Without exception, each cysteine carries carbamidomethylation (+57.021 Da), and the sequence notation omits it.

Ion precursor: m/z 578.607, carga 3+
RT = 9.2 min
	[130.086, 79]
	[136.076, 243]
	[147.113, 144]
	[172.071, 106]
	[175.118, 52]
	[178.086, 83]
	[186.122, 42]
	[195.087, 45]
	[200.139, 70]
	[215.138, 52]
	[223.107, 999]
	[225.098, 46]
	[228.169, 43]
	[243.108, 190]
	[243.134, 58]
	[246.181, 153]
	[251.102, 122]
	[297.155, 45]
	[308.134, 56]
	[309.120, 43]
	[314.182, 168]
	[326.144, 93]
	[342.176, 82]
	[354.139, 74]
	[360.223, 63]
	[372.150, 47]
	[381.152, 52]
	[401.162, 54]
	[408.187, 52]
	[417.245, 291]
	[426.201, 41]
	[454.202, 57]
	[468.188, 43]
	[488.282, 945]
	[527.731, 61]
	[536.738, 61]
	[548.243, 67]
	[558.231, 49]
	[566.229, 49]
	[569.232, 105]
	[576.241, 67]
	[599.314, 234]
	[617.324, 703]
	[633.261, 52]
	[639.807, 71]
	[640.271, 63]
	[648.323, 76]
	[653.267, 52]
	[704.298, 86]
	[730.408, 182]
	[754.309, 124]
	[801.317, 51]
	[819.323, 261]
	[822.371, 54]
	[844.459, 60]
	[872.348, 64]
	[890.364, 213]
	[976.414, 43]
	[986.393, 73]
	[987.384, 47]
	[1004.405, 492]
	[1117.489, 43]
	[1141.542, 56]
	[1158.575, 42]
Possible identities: {"SYTSHGADANLEAGNVK": "near certain"}
Elemental formula: C72H112N22O28 | Calculated monoisotopic mass: 1732.8016 Da | Share of listed intensity explained: 84% | Bonds covered: 14 of 16 | Organism: Homo sapiens | Specificity: one end was not made by the enzyme
Explained peaks:
* 130.086 = y1-NH3
* 136.076 = immonium Y
* 147.113 = y1
* 172.071 = internal GN
* 195.087 = internal HG
* 215.138 = internal LE-CO
* 223.107 = a2
* 225.098 = internal SH
* 228.169 = y2-H2O
* 243.108 = internal AGN
* 243.134 = internal LE
* 246.181 = y2
* 251.102 = b2
* 308.134 = internal TSH-H2O
* 326.144 = internal TSH
* 342.176 = internal AGNV
* 360.223 = y3
* 372.150 = internal ADAN
* 381.152 = internal HGAD
* 401.162 = b8-H2O(2+)
* 417.245 = y4
* 488.282 = y5
* 548.243 = a5
* 558.231 = b5-H2O
* 576.241 = b5
* 599.314 = y6-H2O
* 617.324 = y6
* 633.261 = b6
* 639.807 = y13-NH3(2+)
* 648.323 = y13(2+)
* 704.298 = b7
* 730.408 = y7
* 801.317 = b8-H2O
* 819.323 = b8
* 844.459 = y8
* 872.348 = b9-H2O
* 890.364 = b9
* 976.414 = a10
* 986.393 = b10-H2O
* 987.384 = b10-NH3
* 1004.405 = b10
* 1117.489 = b11
* 1141.542 = y12-NH3
* 1158.575 = y12

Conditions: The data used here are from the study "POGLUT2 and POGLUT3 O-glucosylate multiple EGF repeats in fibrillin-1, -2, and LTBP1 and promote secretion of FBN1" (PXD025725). This sample is of Homo sapiens origin. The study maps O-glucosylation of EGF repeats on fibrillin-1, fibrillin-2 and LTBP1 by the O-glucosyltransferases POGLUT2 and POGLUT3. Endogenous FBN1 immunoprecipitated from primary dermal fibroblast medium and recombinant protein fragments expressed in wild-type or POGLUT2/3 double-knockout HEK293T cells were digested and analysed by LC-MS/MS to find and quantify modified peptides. Proteins were cut into peptides with trypsin. MS/MS on Q Exactive, fragmentation by HCD.